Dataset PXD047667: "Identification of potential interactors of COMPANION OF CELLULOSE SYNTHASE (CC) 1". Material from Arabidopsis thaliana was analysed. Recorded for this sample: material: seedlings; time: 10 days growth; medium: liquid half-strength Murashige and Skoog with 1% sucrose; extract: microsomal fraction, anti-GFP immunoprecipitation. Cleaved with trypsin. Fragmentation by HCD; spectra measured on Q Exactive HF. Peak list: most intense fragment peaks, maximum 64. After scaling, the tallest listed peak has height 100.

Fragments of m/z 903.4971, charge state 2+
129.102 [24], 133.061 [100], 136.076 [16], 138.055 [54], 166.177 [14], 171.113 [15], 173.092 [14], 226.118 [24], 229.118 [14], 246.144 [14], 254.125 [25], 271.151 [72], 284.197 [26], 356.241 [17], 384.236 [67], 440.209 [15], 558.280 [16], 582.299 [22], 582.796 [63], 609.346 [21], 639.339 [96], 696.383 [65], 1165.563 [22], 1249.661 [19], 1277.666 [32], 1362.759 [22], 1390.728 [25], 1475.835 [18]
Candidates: {"NRIPQSPQENLILGLN": "99%"}
Chemical formula: C78H132N24O25
Precursor error: +0.1 ppm
Explained intensity: 74%
Peptide ends: one end was not made by the enzyme
Fragment ions: 133.06 is y1, 639.34 is b11^2, 271.15 is b2, 384.24 is b3, 696.38 is b6, 582.80 is b10^2, 1277.67 is b11, 284.20 is ILG internal, 254.13 is b2-17, 1390.73 is b12, 226.12 is PQ internal, 609.35 is b5, 1249.66 is a11, 356.24 is a3, 171.11 is LG internal, 246.14 is y2, 229.12 is y2-17